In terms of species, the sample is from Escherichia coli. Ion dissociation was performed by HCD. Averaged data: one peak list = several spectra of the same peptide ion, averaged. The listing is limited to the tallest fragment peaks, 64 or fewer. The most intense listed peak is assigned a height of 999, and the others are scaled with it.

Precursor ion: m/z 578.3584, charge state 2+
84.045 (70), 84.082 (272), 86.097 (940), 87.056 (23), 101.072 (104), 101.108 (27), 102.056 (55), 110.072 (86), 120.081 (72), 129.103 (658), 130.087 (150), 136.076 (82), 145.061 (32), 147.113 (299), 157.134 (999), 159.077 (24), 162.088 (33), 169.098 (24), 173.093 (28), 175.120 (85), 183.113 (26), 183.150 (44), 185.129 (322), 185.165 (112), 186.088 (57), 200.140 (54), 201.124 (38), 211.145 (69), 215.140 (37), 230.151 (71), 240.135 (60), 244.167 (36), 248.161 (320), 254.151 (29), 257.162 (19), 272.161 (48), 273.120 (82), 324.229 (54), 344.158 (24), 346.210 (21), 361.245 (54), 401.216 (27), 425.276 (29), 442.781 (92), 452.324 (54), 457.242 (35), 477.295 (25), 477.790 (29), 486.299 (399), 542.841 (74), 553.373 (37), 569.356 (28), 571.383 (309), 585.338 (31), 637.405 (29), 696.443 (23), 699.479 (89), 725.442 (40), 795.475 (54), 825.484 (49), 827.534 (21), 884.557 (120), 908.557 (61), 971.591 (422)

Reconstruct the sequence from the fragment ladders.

The neutral mass calculated from the precursor m/z 578.3584 and charge 2+ is 1154.702 Da.

y ladder as read from the C-terminus, with water plus a proton (19.018) as the base:
y1 147.113: +128.095 = K
y2 248.161: +101.048 = T
y3 361.245: +113.084 = L/I
y5 571.383: +210.138 = possibly L/I + P (order not shown)
y6 699.479: +128.096 = K
y7 827.534: +128.055 = Q
y8 884.557: +57.023 = G
y9 971.591: +87.034 = S
Last y ion to MH+: 184.12 = possibly A + L/I (order not shown)

For the b series, read from the N-terminus and start from a proton (1.007):
b2 185.129: +184.122 = possibly A + L/I (order not shown)
b3 272.161: +87.032 = S
b5 457.242: +185.081 = possibly A + N, or G + Q (order not shown)
b6 585.338: +128.096 = K
b8 795.475: +210.137 = possibly L/I + P (order not shown)
b9 908.557: +113.082 = L/I
Remainder from the last b ion to MH+ minus water: 229.14 = possibly K + T (order not shown)

Putting the steps together: <gap 184.122>SGQK<gap 210.137>LTK. This is not a full sequence. L stands for leucine or isoleucine, which have the same mass.

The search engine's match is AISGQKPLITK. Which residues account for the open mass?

AI accounts for the 184.122 gap (calc. 184.121).
PL accounts for the 210.137 gap (calc. 210.137).
The whole peptide comes to 1154.702 Da, against 1154.702 measured.

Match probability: 0.99
Peak annotations: 157.134: a2; 86.097: L/I immonium; 129.103: y1-H2O; 971.591: y9; 486.299: y9²⁺; 185.129: b2; 248.161: y2; 571.383: y5; 147.113: y1; 84.082: K-NH3 immonium; 130.087: y1-NH3; 884.557: y8; 101.072: Q immonium; 442.781: y8²⁺; 699.479: y6; 273.120: internal SGQ; 542.841: y10²⁺; 230.151: y2-H2O; 84.045: Q-NH3 immonium; 211.145: internal PL; 908.557: b9; 186.088: internal GQ; 452.324: internal KPLI; 324.229: internal PLI; 795.475: b8; 361.245: y3; 272.161: b3; 183.150: internal PL-CO; 201.124: internal IS; 215.140: internal IT; 553.373: y5-H2O; 244.167: a3; 457.242: b5; 145.061: internal SG; 585.338: b6; 477.790: y9-NH3²⁺; 425.276: internal PLIT; 254.151: b3-H2O; 569.356: p-H2O²⁺; 101.108: K immonium; 401.216: internal SGQK; 183.113: internal IS-H2O; 477.295: y9-H2O²⁺; 827.534: y7; 257.162: internal QK